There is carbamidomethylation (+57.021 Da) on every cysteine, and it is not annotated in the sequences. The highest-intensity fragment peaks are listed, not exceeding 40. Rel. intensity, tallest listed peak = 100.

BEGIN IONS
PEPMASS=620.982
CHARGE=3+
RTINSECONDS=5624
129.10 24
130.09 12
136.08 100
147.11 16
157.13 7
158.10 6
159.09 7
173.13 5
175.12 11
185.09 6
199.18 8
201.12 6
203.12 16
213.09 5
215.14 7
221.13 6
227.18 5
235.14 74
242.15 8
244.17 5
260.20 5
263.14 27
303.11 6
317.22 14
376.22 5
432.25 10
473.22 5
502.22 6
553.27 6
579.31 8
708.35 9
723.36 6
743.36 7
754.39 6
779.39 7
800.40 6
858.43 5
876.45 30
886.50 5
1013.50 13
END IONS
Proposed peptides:
  YVLAGMNVHPAEFDGLK	near certain
Share of listed intensity explained: 73%; Backbone bonds with an ion: 11 of 16; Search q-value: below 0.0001; From protein: Protein disulfide-isomerase A5 (pdia5, A0A8C4E1I1); Organism: Dicentrarchus labrax; Neutral mass: 1859.924 Da; Order not shown by the fragments: Y1-V2, A4-V8
Fragment annotation: 136.08 (Y immonium), 235.14 (a2), 876.45 (y8), 263.14 (b2), 129.10 (y1-H2O), 147.11 (y1), 317.22 (y3), 1013.50 (y9), 130.09 (y1-NH3), 432.25 (y4), 708.35 (y6), 579.31 (y5), 242.15 (LAG internal), 743.36 (y14²⁺), 779.39 (y7), 303.11 (GMN internal), 376.22 (b3), 260.20 (y2), 858.43 (y8-H2O)

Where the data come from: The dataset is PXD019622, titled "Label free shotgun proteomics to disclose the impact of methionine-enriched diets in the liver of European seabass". Sample: Dicentrarchus labrax. Experimental condition: material: liver; time: 85 days of feeding. Digested with trypsin. Mass spectrometer used: Q Exactive.